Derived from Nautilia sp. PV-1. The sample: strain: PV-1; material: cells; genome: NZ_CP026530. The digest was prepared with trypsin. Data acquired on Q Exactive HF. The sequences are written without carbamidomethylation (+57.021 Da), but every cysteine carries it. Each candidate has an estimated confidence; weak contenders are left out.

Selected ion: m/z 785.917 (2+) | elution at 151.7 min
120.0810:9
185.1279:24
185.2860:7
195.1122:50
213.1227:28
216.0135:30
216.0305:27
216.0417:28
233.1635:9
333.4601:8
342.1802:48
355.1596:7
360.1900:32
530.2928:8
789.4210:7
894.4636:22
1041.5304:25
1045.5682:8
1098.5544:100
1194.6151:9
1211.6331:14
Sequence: [+26.0157]-VSFIGFGSFEVVTR (40%)
Annotated peaks: imm. F = 120.0810; a2 = 185.1279; b2-H2O = 195.1122; b2 = 213.1227; b3-H2O = 342.1802; b3 = 360.1900; b5 = 530.2928; y8 = 894.4636; y9 = 1041.5304; y10 = 1098.5544; y11-NH3 = 1194.6151; y11 = 1211.6331